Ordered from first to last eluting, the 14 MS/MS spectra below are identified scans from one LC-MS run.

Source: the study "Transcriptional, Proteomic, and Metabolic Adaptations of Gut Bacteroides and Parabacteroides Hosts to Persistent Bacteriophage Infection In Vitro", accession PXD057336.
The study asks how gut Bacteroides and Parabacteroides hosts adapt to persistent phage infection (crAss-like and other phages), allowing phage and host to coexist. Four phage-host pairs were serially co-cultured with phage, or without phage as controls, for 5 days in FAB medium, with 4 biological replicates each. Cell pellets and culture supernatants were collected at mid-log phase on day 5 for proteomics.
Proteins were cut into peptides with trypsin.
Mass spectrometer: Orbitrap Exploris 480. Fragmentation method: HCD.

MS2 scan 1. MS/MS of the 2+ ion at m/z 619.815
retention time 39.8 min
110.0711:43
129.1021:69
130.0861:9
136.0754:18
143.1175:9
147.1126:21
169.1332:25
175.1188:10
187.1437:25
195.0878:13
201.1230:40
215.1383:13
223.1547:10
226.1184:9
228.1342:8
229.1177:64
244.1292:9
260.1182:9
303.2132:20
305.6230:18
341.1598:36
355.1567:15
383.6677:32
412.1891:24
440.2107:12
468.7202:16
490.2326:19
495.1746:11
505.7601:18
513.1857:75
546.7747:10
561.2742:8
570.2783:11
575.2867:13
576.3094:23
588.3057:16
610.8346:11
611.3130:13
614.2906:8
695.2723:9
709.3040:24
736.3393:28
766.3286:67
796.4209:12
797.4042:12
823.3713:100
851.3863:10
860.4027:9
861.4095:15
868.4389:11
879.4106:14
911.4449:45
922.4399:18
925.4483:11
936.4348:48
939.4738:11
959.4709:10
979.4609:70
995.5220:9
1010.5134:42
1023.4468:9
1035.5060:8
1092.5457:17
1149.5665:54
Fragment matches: 147.1126 y(1) +K, 911.4449 y(8), 1010.5134 y(9) +V, 505.7601 y(9)^2, 570.2783 y(10)^2 +E, 229.1177 b(2) +VE, 129.1021 y(1)-H2O, 130.0861 y(1)-NH3, 561.2742 y(10)-H2O^2, 201.1230 a(2)
Peptide call: VEVSTDGKEFK
Confidence: high
Competing matches: -
Mods: none

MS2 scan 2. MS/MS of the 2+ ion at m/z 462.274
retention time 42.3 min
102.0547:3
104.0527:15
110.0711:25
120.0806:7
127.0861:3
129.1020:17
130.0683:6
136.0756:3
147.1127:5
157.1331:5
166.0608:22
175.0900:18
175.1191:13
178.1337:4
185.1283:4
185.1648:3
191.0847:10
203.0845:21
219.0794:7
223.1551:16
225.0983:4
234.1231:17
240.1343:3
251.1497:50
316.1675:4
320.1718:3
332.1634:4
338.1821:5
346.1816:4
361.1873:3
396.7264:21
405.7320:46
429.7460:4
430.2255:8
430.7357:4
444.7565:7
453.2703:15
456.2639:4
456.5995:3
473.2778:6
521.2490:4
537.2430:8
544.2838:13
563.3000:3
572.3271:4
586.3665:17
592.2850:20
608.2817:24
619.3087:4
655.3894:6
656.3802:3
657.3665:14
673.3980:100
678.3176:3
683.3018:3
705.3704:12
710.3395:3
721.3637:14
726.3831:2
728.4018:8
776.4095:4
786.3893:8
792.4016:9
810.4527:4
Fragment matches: 175.1191 y(1) +R, 473.2778 y(4) +ANL, 586.3665 y(5) +L, 673.3980 y(6) +S, 810.4527 y(7) +H, 405.7320 y(7)^2, 251.1497 b(2) +LH, 338.1821 b(3) +S, 655.3894 y(6)-H2O, 396.7264 y(7)-H2O^2, 320.1718 b(3)-H2O, 223.1551 a(2), 453.2703 precursor-H2O^2, 157.1331 internal-LA-CO, 185.1283 internal-LA, 225.0983 internal-HS, 110.0711 immonium H
Peptide call: LHSLANLR
Confidence: very high
Competing matches: -
Mods: none
Further peaks fit a co-eluting peptide: M(ox)AIANTMR (2+), giving 219.0794 b(2), 332.1634 b(3), 521.2490 y(4), 592.2850 y(5), 705.3704 y(6), 776.4095 y(7)

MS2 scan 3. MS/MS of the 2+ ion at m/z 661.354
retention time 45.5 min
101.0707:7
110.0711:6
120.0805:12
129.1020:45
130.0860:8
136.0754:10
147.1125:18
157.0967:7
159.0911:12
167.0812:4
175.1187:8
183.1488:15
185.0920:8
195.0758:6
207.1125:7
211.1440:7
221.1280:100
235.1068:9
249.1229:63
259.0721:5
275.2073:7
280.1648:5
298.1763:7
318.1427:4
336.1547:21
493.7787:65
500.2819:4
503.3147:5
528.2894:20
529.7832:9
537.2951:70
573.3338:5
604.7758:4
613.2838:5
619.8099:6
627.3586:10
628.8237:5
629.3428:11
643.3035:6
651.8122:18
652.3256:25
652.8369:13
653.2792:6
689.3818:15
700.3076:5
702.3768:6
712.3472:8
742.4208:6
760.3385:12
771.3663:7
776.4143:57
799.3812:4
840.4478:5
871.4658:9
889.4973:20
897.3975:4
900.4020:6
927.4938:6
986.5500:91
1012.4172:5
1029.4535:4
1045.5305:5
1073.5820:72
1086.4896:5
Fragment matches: 147.1125 y(1) +K, 275.2073 y(2) +K, 503.3147 y(4) +EV, 689.3818 y(6) +GE, 776.4143 y(7) +S, 889.4973 y(8) +I, 986.5500 y(9) +P, 493.7787 y(9)^2, 1073.5820 y(10) +S, 537.2951 y(10)^2, 249.1229 b(2) +TF, 336.1547 b(3) +S, 129.1020 y(1)-H2O, 130.0860 y(1)-NH3, 318.1427 b(3)-H2O, 221.1280 a(2), 652.8369 precursor-NH3^2, 157.0967 internal-SP-CO, 167.0812 internal-SP-H2O, 183.1488 internal-PI-CO, 185.0920 internal-SP, 207.1125 internal-FS-CO, 211.1440 internal-PI, 235.1068 internal-FS, 280.1648 internal-SPI-H2O, 298.1763 internal-SPI, 613.2838 internal-PISGEE, 120.0805 immonium F
Peptide call: TFSPISGEEVKK
Confidence: very high
Competing matches: -
Mods: none

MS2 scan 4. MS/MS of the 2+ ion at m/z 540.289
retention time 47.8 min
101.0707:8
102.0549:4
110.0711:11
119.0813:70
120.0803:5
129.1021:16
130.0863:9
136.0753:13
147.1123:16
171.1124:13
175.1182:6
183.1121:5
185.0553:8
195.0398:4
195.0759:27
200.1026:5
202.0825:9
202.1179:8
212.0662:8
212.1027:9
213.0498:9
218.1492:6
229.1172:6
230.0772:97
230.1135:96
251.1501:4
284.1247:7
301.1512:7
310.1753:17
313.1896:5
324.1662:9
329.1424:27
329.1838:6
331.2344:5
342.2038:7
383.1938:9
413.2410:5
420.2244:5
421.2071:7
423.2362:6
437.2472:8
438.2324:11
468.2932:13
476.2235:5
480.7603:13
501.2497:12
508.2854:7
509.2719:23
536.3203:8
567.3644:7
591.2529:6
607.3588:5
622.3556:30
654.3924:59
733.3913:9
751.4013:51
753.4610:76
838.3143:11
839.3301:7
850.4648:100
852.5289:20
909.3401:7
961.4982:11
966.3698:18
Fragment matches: 147.1123 y(1) +K, 310.1753 y(2) +Y, 438.2324 y(3) +Q, 509.2719 y(4) +A, 622.3556 y(5) +L, 751.4013 y(6) +E, 850.4648 y(7) +V, 230.1135 b(2) +TQ, 329.1838 b(3) +V, 129.1021 y(1)-H2O, 130.0863 y(1)-NH3, 420.2244 y(3)-H2O, 421.2071 y(3)-NH3, 733.3913 y(6)-H2O, 961.4982 y(8)-NH3, 480.7603 y(8)-H2O^2, 212.1027 b(2)-H2O, 202.1179 a(2), 313.1896 internal-LAQ, 342.2038 internal-VEL, 413.2410 internal-VELA, 101.0707 immonium Q, 102.0549 immonium E, 136.0753 immonium Y
Peptide call: TQVELAQYK
Confidence: very high
Competing matches: -
Mods: none
Further peaks fit a co-eluting peptide: LGASC(cam)DWDR (2+), giving 171.1124 b(2), 175.1182 y(1), 476.2235 y(3), 591.2529 y(4), 838.3143 y(6), 966.3698 y(8)

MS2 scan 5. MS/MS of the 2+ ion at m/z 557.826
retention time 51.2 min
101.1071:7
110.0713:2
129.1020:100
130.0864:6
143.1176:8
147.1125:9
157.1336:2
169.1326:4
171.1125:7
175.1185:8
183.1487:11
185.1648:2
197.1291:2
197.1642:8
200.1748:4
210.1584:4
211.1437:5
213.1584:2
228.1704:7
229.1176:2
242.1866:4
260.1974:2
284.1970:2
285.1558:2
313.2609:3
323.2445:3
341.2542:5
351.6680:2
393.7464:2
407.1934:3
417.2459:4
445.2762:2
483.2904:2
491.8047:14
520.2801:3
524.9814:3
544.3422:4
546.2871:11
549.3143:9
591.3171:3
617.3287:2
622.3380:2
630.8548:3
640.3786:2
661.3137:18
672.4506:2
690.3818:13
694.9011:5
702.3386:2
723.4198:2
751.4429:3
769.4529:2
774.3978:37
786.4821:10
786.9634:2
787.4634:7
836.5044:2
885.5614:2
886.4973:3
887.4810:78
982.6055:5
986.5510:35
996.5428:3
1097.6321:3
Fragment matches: 175.1185 y(1) +R, 417.2459 y(3) +IE, 546.2871 y(4) +E, 661.3137 y(5) +D, 774.3978 y(6) +L, 887.4810 y(7) +I, 986.5510 y(8) +V, 228.1704 b(2) +KV, 341.2542 b(3) +I, 210.1584 b(2)-H2O, 211.1437 b(2)-NH3, 323.2445 b(3)-H2O, 101.1071 a(1), 200.1748 a(2), 313.2609 a(3), 549.3143 precursor-NH3^2, 185.1648 internal-VI-CO, 213.1584 internal-VI, 229.1176 internal-LD
Peptide call: KVILDEIER
Confidence: very high
Competing matches: -
Mods: none
Further peaks fit a co-eluting peptide: VALKYDPVNKVNAIK (3+), giving 147.1125 y(1), 171.1125 b(2), 260.1974 y(2), 284.1970 b(3), 445.2762 y(4), 544.3422 y(5), 690.3818 b(6), 786.4821 y(7), 886.4973 b(8), 982.6055 y(9), 1097.6321 y(10)

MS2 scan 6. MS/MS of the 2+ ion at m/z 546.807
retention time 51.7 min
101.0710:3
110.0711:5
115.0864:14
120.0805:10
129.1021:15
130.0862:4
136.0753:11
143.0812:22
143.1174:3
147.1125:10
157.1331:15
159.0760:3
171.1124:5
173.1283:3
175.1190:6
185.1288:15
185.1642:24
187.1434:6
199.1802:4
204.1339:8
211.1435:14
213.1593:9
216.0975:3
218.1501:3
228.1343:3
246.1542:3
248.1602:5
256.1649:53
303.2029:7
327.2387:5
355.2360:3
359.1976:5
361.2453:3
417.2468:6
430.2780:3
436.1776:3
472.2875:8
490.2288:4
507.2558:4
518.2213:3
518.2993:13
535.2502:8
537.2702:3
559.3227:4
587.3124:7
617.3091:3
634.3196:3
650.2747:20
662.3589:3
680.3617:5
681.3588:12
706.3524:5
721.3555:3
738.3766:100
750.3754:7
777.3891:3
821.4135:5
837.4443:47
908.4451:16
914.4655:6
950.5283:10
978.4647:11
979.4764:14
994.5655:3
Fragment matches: 147.1125 y(1) +K, 204.1339 y(2) +G, 303.2029 y(3) +V, 417.2468 y(4) +N, 681.3588 y(6) +YT, 738.3766 y(7) +G, 837.4443 y(8) +V, 950.5283 y(9) +L, 143.0812 b(2) +AA, 256.1649 b(3) +L, 355.2360 b(4) +V, 129.1021 y(1)-H2O, 130.0862 y(1)-NH3, 721.3555 y(7)-NH3, 115.0864 a(2), 327.2387 a(4), 185.1642 internal-LV-CO, 213.1593 internal-LV, 216.0975 internal-TN, 136.0753 immonium Y
Peptide call: AALVGYTNVGK
Confidence: very high
Competing matches: -
Mods: none
Further peaks fit a co-eluting peptide: IASAYDIPSR (2+), giving 175.1190 y(1), 185.1288 b(2), 472.2875 y(4), 587.3124 y(5), 750.3754 y(6), 821.4135 y(7), 908.4451 y(8), 979.4764 y(9)

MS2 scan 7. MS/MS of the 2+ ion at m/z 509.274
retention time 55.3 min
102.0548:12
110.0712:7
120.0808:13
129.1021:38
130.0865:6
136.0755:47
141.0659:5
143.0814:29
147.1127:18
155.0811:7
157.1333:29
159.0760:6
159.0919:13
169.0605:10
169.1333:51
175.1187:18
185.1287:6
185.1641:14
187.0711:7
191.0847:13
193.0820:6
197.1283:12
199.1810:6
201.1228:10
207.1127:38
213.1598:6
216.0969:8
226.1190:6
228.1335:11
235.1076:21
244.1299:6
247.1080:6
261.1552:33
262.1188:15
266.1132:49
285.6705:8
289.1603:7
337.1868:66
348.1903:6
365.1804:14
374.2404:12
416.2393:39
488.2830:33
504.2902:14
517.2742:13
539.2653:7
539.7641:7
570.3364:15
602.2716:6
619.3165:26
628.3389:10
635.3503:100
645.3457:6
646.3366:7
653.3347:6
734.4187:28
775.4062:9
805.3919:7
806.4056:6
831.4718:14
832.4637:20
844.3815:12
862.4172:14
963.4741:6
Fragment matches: 147.1127 y(1) +K, 261.1552 y(2) +N, 374.2404 y(3) +I, 488.2830 y(4) +N, 635.3503 y(5) +F, 734.4187 y(6) +V, 831.4718 y(7) +P, 416.2393 y(7)^2, 187.0711 b(2) +EG, 129.1021 y(1)-H2O, 130.0865 y(1)-NH3, 244.1299 y(2)-NH3, 169.0605 b(2)-H2O, 266.1132 b(3)-H2O, 365.1804 b(4)-H2O, 102.0548 a(1), 159.0760 a(2), 120.0808 immonium F
Peptide call: EGPVFNINK
Confidence: very high
Competing matches: -
Mods: none

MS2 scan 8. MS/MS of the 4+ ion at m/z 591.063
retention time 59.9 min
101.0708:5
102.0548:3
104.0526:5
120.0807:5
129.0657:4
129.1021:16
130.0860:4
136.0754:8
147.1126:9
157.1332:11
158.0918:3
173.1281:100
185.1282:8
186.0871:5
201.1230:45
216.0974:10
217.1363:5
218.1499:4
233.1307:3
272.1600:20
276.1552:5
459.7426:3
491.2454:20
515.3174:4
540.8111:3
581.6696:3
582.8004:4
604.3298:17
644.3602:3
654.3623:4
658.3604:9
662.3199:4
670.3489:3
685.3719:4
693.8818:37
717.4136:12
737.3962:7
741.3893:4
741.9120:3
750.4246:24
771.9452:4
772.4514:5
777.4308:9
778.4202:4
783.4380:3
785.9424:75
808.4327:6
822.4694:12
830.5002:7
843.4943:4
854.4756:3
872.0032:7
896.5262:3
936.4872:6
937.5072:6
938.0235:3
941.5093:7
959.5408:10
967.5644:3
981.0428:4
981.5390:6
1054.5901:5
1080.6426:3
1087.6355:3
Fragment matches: 147.1126 y(1) +K, 218.1499 y(2) +A, 515.3174 y(5) +PSL, 644.3602 y(6) +E, 772.4514 y(7) +K, 843.4943 y(8) +A, 771.9452 y(15)^2, 822.4694 y(16)^2 +T, 872.0032 y(17)^2 +V, 581.6696 y(17)^3, 981.0428 y(19)^2 +SM, 654.3623 y(19)^3, 216.0974 b(2) +TN, 129.1021 y(1)-H2O, 130.0860 y(1)-NH3, 201.1230 y(2)-NH3, 102.0548 immonium E, 104.0526 immonium M, 981.5390 y(19)^2 isotope
Peptide call: TNNASMVTSSLKNAVAKEPSLAK
Confidence: very high
Competing matches: -
Mods: none
Further peaks fit a co-eluting peptide: SLAIANNKELLISQEK (3+), giving 272.1600 b(3), 276.1552 y(2), 491.2454 y(4), 604.3298 y(5), 717.4136 y(6), 830.5002 y(7), 941.5093 b(9), 959.5408 y(8), 1054.5901 b(10), 1087.6355 y(9)

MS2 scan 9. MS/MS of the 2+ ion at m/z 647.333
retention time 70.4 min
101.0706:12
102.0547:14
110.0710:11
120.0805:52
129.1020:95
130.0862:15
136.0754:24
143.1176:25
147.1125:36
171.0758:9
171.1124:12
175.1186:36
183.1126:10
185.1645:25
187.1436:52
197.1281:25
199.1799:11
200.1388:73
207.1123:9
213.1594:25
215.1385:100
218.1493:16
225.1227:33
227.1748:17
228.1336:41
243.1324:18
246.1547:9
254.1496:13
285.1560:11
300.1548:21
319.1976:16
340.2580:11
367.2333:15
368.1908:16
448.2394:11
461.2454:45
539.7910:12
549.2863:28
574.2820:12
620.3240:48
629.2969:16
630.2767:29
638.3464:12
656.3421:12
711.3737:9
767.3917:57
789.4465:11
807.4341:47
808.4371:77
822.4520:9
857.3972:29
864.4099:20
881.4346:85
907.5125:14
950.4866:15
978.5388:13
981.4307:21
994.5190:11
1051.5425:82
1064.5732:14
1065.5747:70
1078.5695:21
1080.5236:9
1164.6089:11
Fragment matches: 147.1125 y(1) +K, 218.1493 y(2) +A, 319.1976 y(3) +T, 448.2394 y(4) +E, 549.2863 y(5) +T, 620.3240 y(6) +A, 767.3917 y(7) +F, 881.4346 y(8) +N, 994.5190 y(9) +L, 1051.5425 y(10) +G, 243.1324 b(2) +EL, 300.1548 b(3) +G, 129.1020 y(1)-H2O, 130.0862 y(1)-NH3, 200.1388 y(2)-H2O, 864.4099 y(8)-NH3, 225.1227 b(2)-H2O, 656.3421 b(6)-H2O, 102.0547 a(1), 215.1385 a(2), 285.1560 internal-GLN, 120.0805 immonium F
Peptide call: ELGLNFATETAK
Confidence: high
Competing matches: -
Mods: none

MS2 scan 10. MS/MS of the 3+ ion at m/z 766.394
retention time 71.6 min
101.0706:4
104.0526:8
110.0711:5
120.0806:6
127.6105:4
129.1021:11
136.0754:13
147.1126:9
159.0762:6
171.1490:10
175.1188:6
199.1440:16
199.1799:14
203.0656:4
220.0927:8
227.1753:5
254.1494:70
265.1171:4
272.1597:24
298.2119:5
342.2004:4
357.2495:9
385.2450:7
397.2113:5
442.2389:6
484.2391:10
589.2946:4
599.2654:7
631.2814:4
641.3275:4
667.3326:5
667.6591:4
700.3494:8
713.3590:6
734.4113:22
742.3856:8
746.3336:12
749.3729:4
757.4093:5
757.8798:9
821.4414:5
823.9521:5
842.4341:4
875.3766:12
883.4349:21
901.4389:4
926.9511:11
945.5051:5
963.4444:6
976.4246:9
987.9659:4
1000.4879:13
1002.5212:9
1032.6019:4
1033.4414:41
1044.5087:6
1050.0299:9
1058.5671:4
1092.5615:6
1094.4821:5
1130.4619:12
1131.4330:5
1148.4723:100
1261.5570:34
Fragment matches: 175.1188 y(1) +R, 883.4349 y(16)^2, 926.9511 y(17)^2 +S, 1000.4879 y(18)^2 +F, 700.3494 y(19)^3 +V, 199.1440 b(2) +VV, 298.2119 b(3) +V, 171.1490 a(2), 104.0526 immonium M, 110.0711 immonium H, 120.0806 immonium F
Peptide call: VVVFSPHPDDDVISMGGTIRR
Confidence: high
Competing matches: -
Mods: none
Further peaks fit a co-eluting peptide: GTLIDGTEFDSSYK (2+), giving 147.1126 y(1), 159.0762 b(2), 272.1597 b(3), 385.2450 b(4), 484.2391 y(4), 599.2654 y(5), 746.3336 y(6), 875.3766 y(7), 976.4246 y(8), 1033.4414 y(9), 1148.4723 y(10), 1261.5570 y(11)

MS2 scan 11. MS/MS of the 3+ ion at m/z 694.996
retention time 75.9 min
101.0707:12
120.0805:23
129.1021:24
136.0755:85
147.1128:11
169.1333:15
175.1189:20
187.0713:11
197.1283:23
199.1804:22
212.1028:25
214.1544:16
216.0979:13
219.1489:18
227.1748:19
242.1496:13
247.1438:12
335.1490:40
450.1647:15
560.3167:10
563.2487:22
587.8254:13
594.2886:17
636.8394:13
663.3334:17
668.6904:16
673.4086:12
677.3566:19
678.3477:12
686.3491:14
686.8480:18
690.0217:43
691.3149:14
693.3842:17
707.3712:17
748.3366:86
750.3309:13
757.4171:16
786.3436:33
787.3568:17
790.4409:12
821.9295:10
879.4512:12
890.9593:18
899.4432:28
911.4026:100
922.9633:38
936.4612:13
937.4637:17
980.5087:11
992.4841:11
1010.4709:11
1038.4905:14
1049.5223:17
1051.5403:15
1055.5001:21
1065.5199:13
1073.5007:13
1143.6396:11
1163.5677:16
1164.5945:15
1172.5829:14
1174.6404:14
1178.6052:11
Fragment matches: 175.1189 y(1) +R, 335.1490 y(2) +C(cam), 691.3149 y(5) +QLD, 748.3366 y(6) +G, 911.4026 y(7) +Y, 1010.4709 y(8) +V, 899.4432 b(9), 1073.5007 b(11) +SS, 1172.5829 b(12) +V, 1055.5001 b(11)-H2O, 242.1496 internal-AGL, 101.0707 immonium Q, 136.0755 immonium Y
Peptide call: DKADVEAGLSSVYGQLDC(cam)R
Confidence: high
Competing matches: -
Mods: carbamidomethylation on C18

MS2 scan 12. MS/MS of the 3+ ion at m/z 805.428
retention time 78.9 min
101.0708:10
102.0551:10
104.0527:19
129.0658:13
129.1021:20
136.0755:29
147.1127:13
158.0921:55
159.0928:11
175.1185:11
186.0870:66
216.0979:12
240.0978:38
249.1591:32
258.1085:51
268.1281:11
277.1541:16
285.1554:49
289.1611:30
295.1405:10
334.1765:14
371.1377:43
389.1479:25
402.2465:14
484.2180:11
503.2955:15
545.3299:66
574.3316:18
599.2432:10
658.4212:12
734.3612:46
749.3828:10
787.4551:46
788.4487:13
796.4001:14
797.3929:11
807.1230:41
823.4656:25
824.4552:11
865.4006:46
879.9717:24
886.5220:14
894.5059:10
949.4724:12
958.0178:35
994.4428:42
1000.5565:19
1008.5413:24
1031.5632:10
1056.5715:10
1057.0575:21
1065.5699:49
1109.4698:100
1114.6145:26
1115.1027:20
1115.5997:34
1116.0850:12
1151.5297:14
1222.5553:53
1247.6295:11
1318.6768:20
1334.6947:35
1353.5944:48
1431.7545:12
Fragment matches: 147.1127 y(1) +K, 823.4656 y(7), 894.5059 y(8) +A, 1031.5632 y(9) +H, 1247.6295 y(11) +TD, 1318.6768 y(12) +A, 1431.7545 y(13) +I, 879.9717 y(16)^2 +IDV, 958.0178 y(18)^2 +GV, 1008.5413 y(19)^2 +T, 1065.5699 y(20)^2 +N, 1115.1027 y(21)^2 +V, 186.0870 b(2) +NA, 285.1554 b(3) +V, 796.4001 b(16)^2, 129.1021 y(1)-H2O, 1057.0575 y(20)-NH3^2, 268.1281 b(3)-NH3, 158.0921 a(2), 102.0551 immonium E, 1115.5997 y(21)^2 isotope
Peptide call: NAVNTGVIDVIATDHAPHLLSEK
Confidence: very high
Competing matches: -
Mods: none
Further peaks fit a co-eluting peptide: EQMLDEMC(cam)ATLGGR (2+), giving 175.1185 y(1), 258.1085 b(2), 289.1611 y(3), 389.1479 b(3), 402.2465 y(4), 503.2955 y(5), 574.3316 y(6), 734.3612 y(7), 865.4006 y(8), 994.4428 y(9), 1109.4698 y(10), 1222.5553 y(11), 1353.5944 y(12)

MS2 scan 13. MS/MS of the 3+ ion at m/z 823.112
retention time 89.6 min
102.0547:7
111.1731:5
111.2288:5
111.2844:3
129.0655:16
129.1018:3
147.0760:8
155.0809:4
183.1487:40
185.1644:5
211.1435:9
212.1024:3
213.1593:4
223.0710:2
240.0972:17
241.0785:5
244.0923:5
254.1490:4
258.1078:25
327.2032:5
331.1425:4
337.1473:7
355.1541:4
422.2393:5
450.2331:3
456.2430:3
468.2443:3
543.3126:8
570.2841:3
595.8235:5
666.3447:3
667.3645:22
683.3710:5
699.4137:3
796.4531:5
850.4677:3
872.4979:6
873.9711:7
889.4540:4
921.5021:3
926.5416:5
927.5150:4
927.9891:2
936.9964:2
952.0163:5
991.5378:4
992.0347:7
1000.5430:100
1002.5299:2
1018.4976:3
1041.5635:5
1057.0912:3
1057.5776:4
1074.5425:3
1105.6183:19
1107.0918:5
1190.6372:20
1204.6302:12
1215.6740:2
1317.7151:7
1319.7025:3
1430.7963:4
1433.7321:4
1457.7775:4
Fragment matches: 543.3126 y(5), 699.4137 y(6) +R, 926.5416 y(8) +NL, 1041.5635 y(9) +D, 1204.6302 y(10) +Y, 1317.7151 y(11) +I, 1430.7963 y(12) +L, 873.9711 y(15)^2 +TSQ, 952.0163 y(17)^2 +GV, 1000.5430 y(18)^2 +P, 1057.0912 y(19)^2 +I, 1105.6183 y(20)^2 +P, 258.1078 b(2) +EQ, 468.2443 b(4) +PI, 129.1018 y(1)-H2O, 991.5378 y(18)-H2O^2, 992.0347 y(18)-NH3^2, 240.0972 b(2)-H2O, 241.0785 b(2)-NH3, 337.1473 b(3)-H2O, 450.2331 b(4)-H2O, 1002.5299 b(18)-H2O^2, 102.0547 a(1), 155.0809 internal-PG, 183.1487 internal-PI-CO, 211.1435 internal-PI, 254.1490 internal-PGV, 570.2841 internal-PGVTSQ
Peptide call: EQPIPGVTSQLIYDNLRPGIEK
Confidence: very high
Competing matches: -
Mods: none

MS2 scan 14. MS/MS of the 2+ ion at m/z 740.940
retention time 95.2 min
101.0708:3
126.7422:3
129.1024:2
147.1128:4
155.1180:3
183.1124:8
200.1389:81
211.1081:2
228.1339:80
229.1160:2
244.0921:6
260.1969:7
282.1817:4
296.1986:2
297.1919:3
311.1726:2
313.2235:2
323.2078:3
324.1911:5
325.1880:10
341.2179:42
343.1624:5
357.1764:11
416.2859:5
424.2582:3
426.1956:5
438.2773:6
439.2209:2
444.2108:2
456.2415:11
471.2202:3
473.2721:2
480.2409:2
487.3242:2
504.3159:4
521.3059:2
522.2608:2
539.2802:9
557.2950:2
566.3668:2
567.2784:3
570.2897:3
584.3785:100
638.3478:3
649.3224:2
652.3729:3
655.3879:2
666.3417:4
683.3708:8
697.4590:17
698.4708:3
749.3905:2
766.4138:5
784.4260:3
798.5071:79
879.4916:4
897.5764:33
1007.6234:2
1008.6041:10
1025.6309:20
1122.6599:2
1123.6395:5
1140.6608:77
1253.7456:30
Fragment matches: 147.1128 y(1) +K, 260.1969 y(2) +L, 416.2859 y(4) +GV, 487.3242 y(5) +A, 584.3785 y(6) +P, 697.4590 y(7) +I, 798.5071 y(8) +T, 897.5764 y(9) +V, 1025.6309 y(10) +Q, 1140.6608 y(11) +D, 1253.7456 y(12) +I, 228.1339 b(2) +NL, 341.2179 b(3) +I, 456.2415 b(4) +D, 683.3708 b(6) +QV, 784.4260 b(7) +T, 129.1024 y(1)-H2O, 1007.6234 y(10)-H2O, 1008.6041 y(10)-NH3, 504.3159 y(10)-H2O^2, 1122.6599 y(11)-H2O, 1123.6395 y(11)-NH3, 211.1081 b(2)-NH3, 323.2078 b(3)-H2O, 324.1911 b(3)-NH3, 439.2209 b(4)-NH3, 567.2784 b(5)-NH3, 666.3417 b(6)-NH3, 766.4138 b(7)-H2O, 879.4916 b(8)-H2O, 200.1389 a(2), 313.2235 a(3), 229.1160 internal-ID, 244.0921 internal-DQ, 282.1817 internal-IPA, 325.1880 internal-PAGV, 343.1624 internal-DQV, 357.1764 internal-IDQ, 444.2108 internal-DQVT, 101.0708 immonium Q
Peptide call: NLIDQVTIPAGVLK
Confidence: very high
Competing matches: -
Mods: none